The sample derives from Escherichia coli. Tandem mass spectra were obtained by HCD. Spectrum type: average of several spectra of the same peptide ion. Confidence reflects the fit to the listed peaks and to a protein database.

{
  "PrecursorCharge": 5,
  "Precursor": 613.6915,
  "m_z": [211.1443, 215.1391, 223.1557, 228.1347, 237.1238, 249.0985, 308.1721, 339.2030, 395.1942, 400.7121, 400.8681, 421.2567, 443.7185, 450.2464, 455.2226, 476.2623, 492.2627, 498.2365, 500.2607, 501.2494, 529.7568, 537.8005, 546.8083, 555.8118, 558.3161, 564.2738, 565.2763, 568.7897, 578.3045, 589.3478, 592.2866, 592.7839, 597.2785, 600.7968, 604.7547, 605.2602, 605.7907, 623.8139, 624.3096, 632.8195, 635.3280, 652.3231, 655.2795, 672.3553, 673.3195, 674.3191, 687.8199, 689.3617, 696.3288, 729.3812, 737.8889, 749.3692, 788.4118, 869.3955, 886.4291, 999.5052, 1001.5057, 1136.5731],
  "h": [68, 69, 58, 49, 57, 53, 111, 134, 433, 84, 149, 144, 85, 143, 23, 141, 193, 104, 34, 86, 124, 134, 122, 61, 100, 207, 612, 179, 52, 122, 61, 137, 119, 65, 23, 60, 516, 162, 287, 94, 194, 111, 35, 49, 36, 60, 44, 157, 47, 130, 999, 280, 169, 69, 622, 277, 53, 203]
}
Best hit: HAVIHNQSNGS[+79.9663]TYTPLQHIHNGQGAFR
Match confidence: moderate
Other possibilities: HAVIHNQSNGSTY[+79.9663]TPLQHIHNGQGAFR - very low; HAVIHNQSNGST[+79.9663]YTPLQHIHNGQGAFR - very low
The peaks do not settle the modification site.
Protein: 2-oxoglutarate dehydrogenase E1 component (sucA, P0AFG3); Taxon: Escherichia coli
Fragment assignments for the leading candidate:
mz,ion
450.2464,y4
578.3045,y5
635.3280,y6
749.3692,y7
886.4291,y8
443.7185,y8++
999.5052,y9
500.2607,y9++
1136.5731,y10
568.7897,y10++
632.8195,y11++
689.3617,y12++
737.8889,y13++
492.2627,y13+++
788.4118,y14++
308.1721,b3
421.2567,b4
558.3161,b5
672.3553,b6
400.7121,b7++
501.2494,b9++
529.7568,b10++
869.3955,y8-NH3
624.3096,y11-NH3++
729.3812,y13-NH3++
564.2738,b11-H3PO4++
696.3288,b13-H3PO4++
211.1443,PL internal
339.2030,PLQ internal
476.2623,PLQH internal
589.3478,PLQHI internal